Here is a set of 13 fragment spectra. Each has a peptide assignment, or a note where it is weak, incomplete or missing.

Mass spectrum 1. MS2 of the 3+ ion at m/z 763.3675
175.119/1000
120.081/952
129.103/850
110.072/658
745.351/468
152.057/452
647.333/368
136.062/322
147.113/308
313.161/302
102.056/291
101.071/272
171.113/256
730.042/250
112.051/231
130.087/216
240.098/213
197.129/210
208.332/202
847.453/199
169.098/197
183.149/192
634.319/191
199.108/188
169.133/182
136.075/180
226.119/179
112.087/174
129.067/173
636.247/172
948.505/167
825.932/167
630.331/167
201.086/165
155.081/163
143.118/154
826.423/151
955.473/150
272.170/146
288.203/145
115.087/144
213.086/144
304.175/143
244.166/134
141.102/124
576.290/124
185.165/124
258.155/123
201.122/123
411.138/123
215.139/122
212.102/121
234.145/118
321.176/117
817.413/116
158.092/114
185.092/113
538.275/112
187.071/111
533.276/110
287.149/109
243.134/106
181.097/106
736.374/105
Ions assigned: 147.11 y1+ +K | 234.15 y2+ +S | 321.18 y3+ +S | 825.93 y15++ | 411.14 b3+ +SRS(+79.97) | 636.25 b5+ +PQ | 129.10 y1-H2O+ | 130.09 y1-NH3+ | 817.41 y15-NH3++ | 313.16 b3-H3PO4+ | 538.28 b5-H3PO4+ | 730.04 parent-H3PO4+++ | 101.07 immonium Q | 102.06 immonium E | 110.07 immonium H | 112.09 immonium R-NH3
Putative peptide: SRS(+79.97)PQPPHVEPDRTSTLSSK selected as M+2
P(correct): 0.40
Next best: S(+79.97)RSPQPPHVEPDRTSTLSSK selected as M+2 (prob. 0.35)

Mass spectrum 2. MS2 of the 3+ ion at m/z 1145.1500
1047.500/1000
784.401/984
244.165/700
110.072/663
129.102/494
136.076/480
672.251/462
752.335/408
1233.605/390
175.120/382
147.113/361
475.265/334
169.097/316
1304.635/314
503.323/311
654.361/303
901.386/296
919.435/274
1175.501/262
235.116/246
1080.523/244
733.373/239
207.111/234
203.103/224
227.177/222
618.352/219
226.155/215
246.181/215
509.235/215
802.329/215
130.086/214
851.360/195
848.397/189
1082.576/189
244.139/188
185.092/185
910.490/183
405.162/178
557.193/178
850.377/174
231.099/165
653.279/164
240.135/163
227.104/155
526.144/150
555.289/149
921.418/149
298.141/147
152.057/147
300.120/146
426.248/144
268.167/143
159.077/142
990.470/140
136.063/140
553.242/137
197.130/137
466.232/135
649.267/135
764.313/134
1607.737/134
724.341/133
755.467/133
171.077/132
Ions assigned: 147.11 y1+ +K | 246.18 y2+ +V | 503.32 y4+ +KE | 618.35 y5+ +D | 733.37 y6+ +D | 848.40 y7+ +D | 919.44 y8+ +A | 990.47 y9+ +A | 1047.50 y10+ +G | 1233.61 y12+ +SV | 1304.64 y13+ +A | 231.10 b2+ +TE | 129.10 y1-H2O+ | 130.09 y1-NH3+ | 672.25 b13-H3PO4++ | 764.31 b15-H3PO4++ | 203.10 a2+ | 405.16 int. STTD | 110.07 immonium H
Putative peptide: TEPHS(+79.97)GNVS(+79.97)EAGDLASTTDVASVGAADDDKEVK selected as M+1
P(correct): 0.60
Next best: T(+79.97)EPHSGNVS(+79.97)EAGDLASTTDVASVGAADDDKEVK selected as M+1 (prob. 0.10); T(+79.97)EPHS(+79.97)GNVSEAGDLASTTDVASVGAADDDKEVK selected as M+1 (prob. 0.10)
Protein's organism: Neurospora crassa

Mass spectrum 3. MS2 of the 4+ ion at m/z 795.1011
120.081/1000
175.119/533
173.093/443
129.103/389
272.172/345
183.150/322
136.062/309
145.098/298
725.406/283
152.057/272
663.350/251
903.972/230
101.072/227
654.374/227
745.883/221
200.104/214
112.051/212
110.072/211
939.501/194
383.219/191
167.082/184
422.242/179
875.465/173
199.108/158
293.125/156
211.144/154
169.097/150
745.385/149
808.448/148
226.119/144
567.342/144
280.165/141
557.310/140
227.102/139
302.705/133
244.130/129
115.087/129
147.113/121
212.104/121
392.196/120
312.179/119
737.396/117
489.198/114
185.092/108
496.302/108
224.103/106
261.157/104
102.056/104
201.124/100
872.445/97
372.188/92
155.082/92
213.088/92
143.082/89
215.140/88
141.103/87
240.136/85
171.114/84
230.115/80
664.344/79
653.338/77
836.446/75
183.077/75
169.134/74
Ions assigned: 175.12 y1+ +R | 312.18 y2+ +H | 383.22 y3+ +A | 496.30 y4+ +L | 567.34 y5+ +A | 654.37 y6+ +S | 725.41 y7+ +A | 872.45 y8+ +M(+15.99) | 173.09 b2+ +TA | 244.13 b3+ +A | 372.19 b4+ +Q | 240.14 y4-NH3++ | 808.45 y8-CH4SO+ | 155.08 b2-H2O+ | 226.12 b3-H2O+ | 145.10 a2+ | 212.10 int. ASA-H2O | 230.12 int. ASA | 101.07 immonium Q | 110.07 immonium H | 120.08 immonium F
Putative peptide: TAAQFSVS(+79.97)PSTFQS(+79.97)PISSSSFM(+15.99)ASALAHR selected as M+1
P(correct): 0.30
Next best: TAAQFS(+79.97)VSPSTFQS(+79.97)PISSSSFM(+15.99)ASALAHR selected as M+1 (prob. 0.05); TAAQFS(+79.97)VS(+79.97)PSTFQSPISSSSFM(+15.99)ASALAHR selected as M+1 (prob. 0.05)

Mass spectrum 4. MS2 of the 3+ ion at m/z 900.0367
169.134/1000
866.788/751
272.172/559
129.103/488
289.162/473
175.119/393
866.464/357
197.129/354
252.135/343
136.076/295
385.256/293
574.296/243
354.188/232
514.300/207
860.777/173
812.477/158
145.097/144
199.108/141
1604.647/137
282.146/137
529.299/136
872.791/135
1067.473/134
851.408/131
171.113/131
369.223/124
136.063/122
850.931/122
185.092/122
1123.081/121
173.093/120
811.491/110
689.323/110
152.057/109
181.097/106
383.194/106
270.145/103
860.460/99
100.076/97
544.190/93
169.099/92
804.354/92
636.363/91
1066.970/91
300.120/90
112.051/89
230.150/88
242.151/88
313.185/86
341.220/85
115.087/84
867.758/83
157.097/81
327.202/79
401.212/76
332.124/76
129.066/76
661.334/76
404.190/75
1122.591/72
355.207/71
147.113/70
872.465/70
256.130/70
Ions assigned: 175.12 y1+ +R | 289.16 y2+ +N | 404.19 y3+ +D | 574.30 y5+ +GI | 689.32 y6+ +D | 804.35 y7+ +D | 173.09 b2+ +AT | 270.15 b3+ +P | 252.14 b3-H2O+ | 145.10 a2+ | 242.15 a3+ | 256.13 int. PAS | 327.20 int. TKP | 529.30 int. PTTTK | 136.08 immonium Y
Putative peptide: ATPVPTTTKPASYS(+79.97)S(+79.97)DEDDGIDNR selected as M+1
P(correct): 0.20
Next best: ATPVPTTTKPAS(+79.97)YSS(+79.97)DEDDGIDNR selected as M+1 (prob. 0.15); ATPVPTTTKPAS(+79.97)YS(+79.97)SDEDDGIDNR selected as M+1 (prob. 0.10); ATPVPT(+79.97)TTKPASYS(+79.97)SDEDDGIDNR selected as M+1 (prob. 0.05)

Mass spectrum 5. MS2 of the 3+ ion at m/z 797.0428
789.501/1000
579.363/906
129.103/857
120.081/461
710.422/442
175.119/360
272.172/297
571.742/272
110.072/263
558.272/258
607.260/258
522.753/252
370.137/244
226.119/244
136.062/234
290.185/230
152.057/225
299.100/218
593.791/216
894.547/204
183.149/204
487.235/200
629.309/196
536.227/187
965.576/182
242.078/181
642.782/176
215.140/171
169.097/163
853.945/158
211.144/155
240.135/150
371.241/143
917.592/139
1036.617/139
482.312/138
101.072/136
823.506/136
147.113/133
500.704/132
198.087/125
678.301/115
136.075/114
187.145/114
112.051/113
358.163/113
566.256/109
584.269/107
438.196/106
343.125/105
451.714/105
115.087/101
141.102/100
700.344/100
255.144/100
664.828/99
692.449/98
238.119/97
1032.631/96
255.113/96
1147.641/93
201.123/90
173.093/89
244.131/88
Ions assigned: 175.12 y1+ +R | 272.17 y2+ +P | 482.31 y4+ +PI | 579.36 y5+ +P | 290.19 y5++ | 692.45 y6+ +L | 789.50 y7+ +P | 917.59 y8+ +K | 1032.63 y9+ +D | 1147.64 y10+ +D | 853.95 y15++ | 255.14 y2-NH3+ | 198.09 b3-H3PO4+ | 255.11 b4-H3PO4+ | 370.14 b5-H3PO4+ | 584.27 b7-H3PO4+ | 101.07 a2+ | 358.16 int. LED
Putative peptide: AGS(+79.97)GDTLLEDAMDDKPLPPIPR selected as M+1
P(correct): 0.80
Next best: AGSGDT(+79.97)LLEDAMDDKPLPPIPR selected as M+1 (prob. 0.20)
Protein's organism: Neurospora crassa

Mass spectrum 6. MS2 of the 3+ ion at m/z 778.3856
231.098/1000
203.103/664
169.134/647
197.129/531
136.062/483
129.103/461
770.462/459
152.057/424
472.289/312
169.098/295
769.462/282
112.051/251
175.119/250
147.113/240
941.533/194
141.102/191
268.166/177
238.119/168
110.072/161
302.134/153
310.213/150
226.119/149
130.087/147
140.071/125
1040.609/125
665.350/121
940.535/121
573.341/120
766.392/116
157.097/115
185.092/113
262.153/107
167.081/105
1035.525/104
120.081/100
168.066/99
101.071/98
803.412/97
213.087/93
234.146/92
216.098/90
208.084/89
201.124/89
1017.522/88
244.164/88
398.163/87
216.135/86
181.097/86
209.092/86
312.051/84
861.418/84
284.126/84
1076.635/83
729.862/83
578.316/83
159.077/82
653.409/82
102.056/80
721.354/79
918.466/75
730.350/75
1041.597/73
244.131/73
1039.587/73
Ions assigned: 147.11 y1+ +K | 578.32 y6+ | 665.35 y7+ +S | 766.39 y8+ +T | 861.42 y17++ | 231.10 b2+ +TE | 302.13 b3+ +A | 129.10 y1-H2O+ | 130.09 y1-NH3+ | 1035.53 y11-H3PO4+ | 730.35 y14-NH3++ | 213.09 b2-H2O+ | 284.13 b3-H2O+ | 203.10 a2+ | 268.17 int. APV | 310.21 int. PVL | 101.07 immonium Q | 102.06 immonium E
Putative peptide: TEAPVLSASQSKSS(+79.97)LTSGSSSIK selected as M+1
P(correct): 0.50
Next best: TEAPVLSASQSKS(+79.97)SLTSGSSSIK selected as M+1 (prob. 0.25)

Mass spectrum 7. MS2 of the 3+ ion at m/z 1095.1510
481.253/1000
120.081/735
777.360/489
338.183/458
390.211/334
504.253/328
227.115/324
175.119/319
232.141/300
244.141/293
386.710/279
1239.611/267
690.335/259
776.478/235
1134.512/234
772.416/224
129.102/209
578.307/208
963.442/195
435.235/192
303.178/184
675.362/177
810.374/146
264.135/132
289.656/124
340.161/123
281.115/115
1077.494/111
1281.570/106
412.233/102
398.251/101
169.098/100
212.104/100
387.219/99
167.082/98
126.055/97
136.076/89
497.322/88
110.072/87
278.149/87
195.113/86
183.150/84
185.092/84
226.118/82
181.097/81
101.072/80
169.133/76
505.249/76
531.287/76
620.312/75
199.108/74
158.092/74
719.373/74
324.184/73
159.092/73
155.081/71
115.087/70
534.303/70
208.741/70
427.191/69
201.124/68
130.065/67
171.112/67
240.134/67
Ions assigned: 175.12 y1+ +R | 232.14 y2+ +G | 303.18 y3+ +A | 390.21 y4+ +S | 504.25 y5+ +N | 690.34 y6+ +W | 777.36 y7+ +S | 963.44 y8+ +W | 1077.49 y9+ +N | 1134.51 y10+ +G | 1281.57 y11+ +F | 244.14 b2+ +SR | 412.23 b4+ +PA | 158.09 y1-NH3+ | 227.12 b2-NH3+ | 481.25 b5-H3PO4+ | 281.12 b5-H2O++ | 578.31 b6-H3PO4+ | 289.66 b6-H3PO4++ | 675.36 b7-H3PO4+ | 338.18 b7-H3PO4++ | 772.42 b8-H3PO4+ | 386.71 b8-H3PO4++ | 427.19 b8-NH3++ | 435.24 b9-H3PO4++ | 169.10 int. PA | 171.11 int. PT-CO | 181.10 int. PT-H2O | 195.11 int. PP | 199.11 int. PT | 120.08 immonium F | 159.09 immonium W
Putative peptide: SRPAS(+79.97)PPPPPTFSTNGGGDTFGNWSWNSAGR selected as M+1
P(correct): 0.75
Next best: SRPAS(+79.97)PPPPPTFSTN(+0.98)GGGDTFGNWSWNSAGR (prob. 0.20)
Protein's organism: Neurospora crassa

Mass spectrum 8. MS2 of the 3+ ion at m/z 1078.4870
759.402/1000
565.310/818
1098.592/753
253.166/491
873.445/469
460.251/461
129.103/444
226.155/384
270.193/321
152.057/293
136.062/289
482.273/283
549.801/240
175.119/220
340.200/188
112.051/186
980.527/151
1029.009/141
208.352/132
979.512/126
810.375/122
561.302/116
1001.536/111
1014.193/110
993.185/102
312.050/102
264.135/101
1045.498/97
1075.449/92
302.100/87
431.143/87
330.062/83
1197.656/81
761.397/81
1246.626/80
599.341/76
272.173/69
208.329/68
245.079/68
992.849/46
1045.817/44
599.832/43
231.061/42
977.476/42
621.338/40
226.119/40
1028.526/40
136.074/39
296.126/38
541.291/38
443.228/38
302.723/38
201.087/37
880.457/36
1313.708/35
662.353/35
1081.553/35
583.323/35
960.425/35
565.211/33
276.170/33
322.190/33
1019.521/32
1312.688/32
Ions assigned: 175.12 y1+ +R | 276.17 y2+ +T | 460.25 y4+ +PS | 561.30 y5+ +T | 662.35 y6+ +T | 759.40 y7+ +P | 873.45 y8+ +N | 1001.54 y9+ +K | 1098.59 y10+ +P | 549.80 y10++ | 1197.66 y11+ +V | 599.34 y11++ | 1312.69 y12+ +D | 270.19 b2+ +IR | 482.27 b4+ +PD | 960.43 b8+ | 1075.45 b9+ +D | 443.23 y4-NH3+ | 1081.55 y10-NH3+ | 541.29 y10-NH3++ | 253.17 b2-NH3+ | 565.31 b5-H3PO4+ | 977.48 b9-H3PO4+ | 201.09 int. EA | 226.16 int. PK | 231.06 int. DD | 245.08 int. DE | 302.10 int. ADD | 340.20 int. PKN | 431.14 int. EADD
Putative peptide: IRPDT(+79.97)PEADVEADDEADDVPKNPTTPSTR selected as M+2
P(correct): 0.99
Molecular formula: C130H208N37O57P; Protein's organism: Neurospora crassa

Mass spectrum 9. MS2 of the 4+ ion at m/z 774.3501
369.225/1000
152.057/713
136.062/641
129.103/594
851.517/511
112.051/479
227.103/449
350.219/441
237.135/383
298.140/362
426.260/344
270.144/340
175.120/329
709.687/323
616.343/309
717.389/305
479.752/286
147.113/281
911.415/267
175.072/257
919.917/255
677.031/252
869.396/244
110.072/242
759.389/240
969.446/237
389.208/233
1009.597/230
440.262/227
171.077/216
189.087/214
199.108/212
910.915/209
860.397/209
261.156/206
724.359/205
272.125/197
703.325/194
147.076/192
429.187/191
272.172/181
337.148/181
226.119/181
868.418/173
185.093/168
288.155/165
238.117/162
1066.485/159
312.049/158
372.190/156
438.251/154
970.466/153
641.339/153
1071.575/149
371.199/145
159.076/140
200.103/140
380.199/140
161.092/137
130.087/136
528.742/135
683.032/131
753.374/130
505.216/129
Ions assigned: 147.11 y1+ +K | 261.16 y2+ +N | 616.34 y6+ | 717.39 y7+ +T | 237.14 b2+ +VH | 350.22 b3+ +L | 129.10 y1-H2O+ | 130.09 y1-NH3+ | 372.19 y3-NH3+ | 110.07 immonium H
Putative peptide: VHLVGDSNSNSGSAS(+79.97)PAPEASSSSATGGIQNK selected as M+1
P(correct): 0.15
Next best: VHLVGDS(+79.97)NSNSGSASPAPEASSSSATGGIQNK selected as M+1 (prob. 0.05); VHLVGDSNS(+79.97)NSGSASPAPEASSSSATGGIQNK selected as M+1 (prob. 0.05); VHLVGDSNSNSGSASPAPEAS(+79.97)SSSATGGIQNK selected as M+1 (prob. 0.05)

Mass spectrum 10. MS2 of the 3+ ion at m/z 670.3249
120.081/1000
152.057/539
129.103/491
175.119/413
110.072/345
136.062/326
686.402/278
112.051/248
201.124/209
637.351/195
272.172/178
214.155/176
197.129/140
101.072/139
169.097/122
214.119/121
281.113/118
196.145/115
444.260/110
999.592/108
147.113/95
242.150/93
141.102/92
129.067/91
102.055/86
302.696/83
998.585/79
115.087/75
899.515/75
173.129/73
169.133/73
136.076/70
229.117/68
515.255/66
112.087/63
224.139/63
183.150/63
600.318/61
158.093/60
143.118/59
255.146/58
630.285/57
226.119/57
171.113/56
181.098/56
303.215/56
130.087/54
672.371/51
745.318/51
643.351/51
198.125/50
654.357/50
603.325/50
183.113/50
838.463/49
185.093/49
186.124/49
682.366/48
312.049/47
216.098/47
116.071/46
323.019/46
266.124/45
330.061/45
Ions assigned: 175.12 y1+ +R | 272.17 y2+ +P | 515.26 y5+ +GGE | 630.29 y6+ +D | 745.32 y7+ +D | 158.09 y1-NH3+ | 255.15 y2-NH3+ | 198.13 b2-H3PO4+ | 101.07 immonium Q | 102.06 immonium E | 112.09 immonium R-NH3 | 120.08 immonium F
Putative peptide: KS(+79.97)PVKPTFAVQDDGGEPR selected as M+1
P(correct): 0.70
Next best: KSPVKPT(+79.97)FAVQDDGGEPR selected as M+1 (prob. 0.10)

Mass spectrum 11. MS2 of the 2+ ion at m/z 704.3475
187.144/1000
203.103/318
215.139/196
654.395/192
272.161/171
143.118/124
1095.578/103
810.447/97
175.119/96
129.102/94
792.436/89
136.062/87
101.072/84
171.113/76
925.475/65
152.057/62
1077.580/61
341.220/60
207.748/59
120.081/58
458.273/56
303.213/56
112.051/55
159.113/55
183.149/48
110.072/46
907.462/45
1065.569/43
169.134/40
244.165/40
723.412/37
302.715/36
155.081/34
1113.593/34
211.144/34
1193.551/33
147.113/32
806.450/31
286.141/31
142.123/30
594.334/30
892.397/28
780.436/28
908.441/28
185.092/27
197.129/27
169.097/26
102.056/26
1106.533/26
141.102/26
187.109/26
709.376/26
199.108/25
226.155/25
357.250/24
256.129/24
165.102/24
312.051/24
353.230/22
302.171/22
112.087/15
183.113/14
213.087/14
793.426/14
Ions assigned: 203.10 y2+ +PS | 302.17 y3+ +V | 458.27 y4+ +R | 654.40 y6+ +PV | 1193.55 y11+ | 215.14 b2+ +TI | 272.16 b3+ +G | 1106.53 b10+ | 185.09 y2-H2O+ | 723.41 y7-H3PO4+ | 810.45 y8-H3PO4+ | 925.48 y9-H3PO4+ | 1095.58 y11-H3PO4+ | 197.13 b2-H2O+ | 187.14 a2+ | 244.17 a3+ | 143.12 int. IG-CO | 171.11 int. IG | 286.14 int. GLD | 353.23 int. PVR | 112.09 immonium R-NH3
Putative peptide: TIGLDSS(+79.97)PVRVPS
P(correct): 0.80
Next best: TIGLDS(+79.97)SPVRVPS (prob. 0.15)
Protein's organism: Neurospora crassa

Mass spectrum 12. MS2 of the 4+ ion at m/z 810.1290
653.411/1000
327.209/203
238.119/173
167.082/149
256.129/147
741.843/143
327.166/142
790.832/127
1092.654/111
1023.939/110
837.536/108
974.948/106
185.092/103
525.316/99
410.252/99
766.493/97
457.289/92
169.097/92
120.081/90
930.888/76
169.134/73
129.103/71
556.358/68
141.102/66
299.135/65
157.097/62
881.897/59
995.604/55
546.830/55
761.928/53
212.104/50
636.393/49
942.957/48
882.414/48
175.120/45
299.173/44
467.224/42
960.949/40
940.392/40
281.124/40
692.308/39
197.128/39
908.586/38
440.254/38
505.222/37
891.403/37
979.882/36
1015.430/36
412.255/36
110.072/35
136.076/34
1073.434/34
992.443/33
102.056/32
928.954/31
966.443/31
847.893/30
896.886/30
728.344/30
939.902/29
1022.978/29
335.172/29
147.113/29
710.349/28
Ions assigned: 147.11 y1+ +K | 457.29 y4+ +GRP | 556.36 y5+ +V | 653.41 y6+ +P | 327.21 y6++ | 766.49 y7+ +L | 837.54 y8+ +A | 995.60 y10+ +SA | 1092.65 y11+ +P | 546.83 y11++ | 505.22 b4+ | 129.10 y1-H2O+ | 790.83 b14-H3PO4++ | 939.90 b17-H3PO4++ | 979.88 b17-H2O++ | 1023.94 b19-H3PO4++ | 141.10 int. PA-CO | 157.10 int. VG | 167.08 int. SP-H2O | 169.10 int. PA | 169.13 int. VP-CO | 185.09 int. SP | 197.13 int. VP | 212.10 int. PN | 238.12 int. SPA-H2O | 256.13 int. SPA | 281.12 int. PNS-H2O | 299.14 int. PNS | 327.17 int. APSA | 410.25 int. PVGR | 440.25 int. PSAAL | 467.22 int. PNSPA | 102.06 immonium E
Putative peptide: NSM(+15.99)RPATES(+79.97)REGS(+79.97)VPNSPAPSAALPVGRPK selected as M+1
P(correct): 0.25
Next best: NSM(+15.99)RPAT(+79.97)ESREGS(+79.97)VPNSPAPSAALPVGRPK selected as M+1 (prob. 0.20); NSM(+15.99)RPAT(+79.97)ES(+79.97)REGSVPNSPAPSAALPVGRPK selected as M+1 (prob. 0.15); NSM(+15.99)RPATESREGS(+79.97)VPNS(+79.97)PAPSAALPVGRPK selected as M+1 (prob. 0.10)

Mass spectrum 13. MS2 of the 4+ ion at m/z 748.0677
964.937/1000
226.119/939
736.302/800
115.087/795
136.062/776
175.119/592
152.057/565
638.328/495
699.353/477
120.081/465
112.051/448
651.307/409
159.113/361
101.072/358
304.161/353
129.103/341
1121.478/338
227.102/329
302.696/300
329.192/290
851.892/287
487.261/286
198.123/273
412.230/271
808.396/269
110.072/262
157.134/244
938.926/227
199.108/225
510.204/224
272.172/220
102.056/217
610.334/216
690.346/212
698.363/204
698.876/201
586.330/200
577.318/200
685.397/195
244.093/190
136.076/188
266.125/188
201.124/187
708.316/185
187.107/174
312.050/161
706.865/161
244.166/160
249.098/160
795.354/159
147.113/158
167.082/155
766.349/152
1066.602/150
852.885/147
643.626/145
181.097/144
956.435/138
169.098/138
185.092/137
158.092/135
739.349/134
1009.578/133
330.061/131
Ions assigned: 175.12 y1+ +R | 304.16 y2+ +E | 651.31 y5+ +AFE | 766.35 y6+ +D | 1121.48 y9+ +PEE | 187.11 b2+ +SV | 510.20 b4+ +RS(+79.97) | 736.30 b6+ +PE | 158.09 y1-NH3+ | 795.35 y13-H3PO4++ | 851.89 y14-H3PO4++ | 964.94 y16-H3PO4++ | 169.10 b2-H2O+ | 412.23 b4-H3PO4+ | 638.33 b6-H3PO4+ | 159.11 a2+ | 101.07 immonium Q | 102.06 immonium E | 120.08 immonium F
Putative peptide: SVRS(+79.97)PEPQPELS(+79.97)QRDPEEDAFEER selected as M+2
P(correct): 0.85
Molecular formula: C118H185N35O52P2; Protein's organism: Neurospora crassa

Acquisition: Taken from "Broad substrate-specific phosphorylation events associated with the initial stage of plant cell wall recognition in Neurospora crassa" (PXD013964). The material is from Neurospora crassa. Proteins were proteolysed with trypsin. Mass spectrometer: Q Exactive.